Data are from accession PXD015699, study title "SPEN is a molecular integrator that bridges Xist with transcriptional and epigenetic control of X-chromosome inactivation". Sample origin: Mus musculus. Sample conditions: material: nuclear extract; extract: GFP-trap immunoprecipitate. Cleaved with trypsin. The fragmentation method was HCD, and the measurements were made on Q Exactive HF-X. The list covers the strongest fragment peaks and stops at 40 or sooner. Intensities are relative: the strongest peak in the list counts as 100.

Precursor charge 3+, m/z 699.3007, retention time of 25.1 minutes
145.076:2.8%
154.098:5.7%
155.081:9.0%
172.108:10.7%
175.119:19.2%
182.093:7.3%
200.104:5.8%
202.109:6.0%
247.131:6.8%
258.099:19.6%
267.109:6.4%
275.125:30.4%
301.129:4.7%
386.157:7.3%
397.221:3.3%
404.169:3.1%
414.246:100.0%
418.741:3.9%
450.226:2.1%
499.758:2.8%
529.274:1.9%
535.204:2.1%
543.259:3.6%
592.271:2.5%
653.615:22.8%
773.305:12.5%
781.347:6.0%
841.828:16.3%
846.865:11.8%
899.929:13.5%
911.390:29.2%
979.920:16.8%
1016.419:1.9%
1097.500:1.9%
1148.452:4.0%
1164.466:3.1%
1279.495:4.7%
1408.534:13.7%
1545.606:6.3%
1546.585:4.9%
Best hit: HHEMPREYNEDEDPAAR (secure, 99%)
Molecular formula: C86H126N28O32S | Matched intensity: 65% | Bond coverage: 8 of 16 | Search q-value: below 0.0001 | From protein: Protein Red (Ik, Q9Z1M8) | Residues the ladder does not order: P5-Y8, N9-E12, P14-A16
Peak labels: y4 at 414.246, b2 at 275.125, y15^2 at 911.390, y16^3 at 653.615, y1 at 175.119, y16^2 at 979.920, b13^2 at 841.828, y14^2 at 846.865, b3-H2O at 386.157, a2 at 247.131, int(HE) at 267.109, y13^2 at 781.347, y4-NH3 at 397.221, b3 at 404.169, b4 at 535.204, y9 at 1016.419, y5 at 529.274